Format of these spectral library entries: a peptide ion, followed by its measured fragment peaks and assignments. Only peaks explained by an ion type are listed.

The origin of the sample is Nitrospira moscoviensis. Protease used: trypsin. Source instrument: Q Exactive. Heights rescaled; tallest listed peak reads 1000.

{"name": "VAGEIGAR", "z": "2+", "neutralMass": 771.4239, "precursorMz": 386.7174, "msms": {"72.081": [1000, "immonium V"], "84.045": [119, "immonium E-H2O"], "86.097": [448, "immonium L/I"], "101.071": [230, "int. AG-CO"], "102.055": [80, "immonium E"], "112.086": [28, "immonium R-NH3"], "129.065": [115, "int. AG"], "143.117": [312, "a2"], "158.092": [38, "y1-NH3"], "159.076": [23, "int. GE-CO"], "171.112": [128, "b2"], "175.118": [201, "y1"], "187.071": [25, "int. GE"], "228.133": [24, "b3"], "240.095": [26, "int. AGE-H2O"], "246.155": [101, "y2"], "258.107": [21, "int. AGE"], "286.149": [34, "y3-NH3"], "303.175": [55, "y3"], "399.231": [20, "y4-NH3"], "416.259": [82, "y4"], "545.301": [31, "y5"], "602.323": [145, "y6"], "673.359": [90, "y7"]}}
Assignment confidence: very strong, 99%

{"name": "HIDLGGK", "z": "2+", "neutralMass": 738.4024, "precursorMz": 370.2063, "msms": {"84.081": [417, "immonium K-NH3"], "86.097": [1000, "immonium L/I"], "110.071": [948, "immonium H"], "129.102": [420, "y1-H2O"], "130.086": [188, "y1-NH3"], "147.112": [169, "y1"], "186.122": [44, "y2-H2O"], "204.133": [107, "y2"], "223.154": [315, "a2"], "251.149": [143, "b2"], "261.154": [150, "y3"], "348.163": [69, "b3-H2O"], "366.176": [77, "b3"], "374.239": [106, "y4"], "489.264": [90, "y5"], "602.346": [38, "y6"]}}
Assignment confidence: very strong, 99%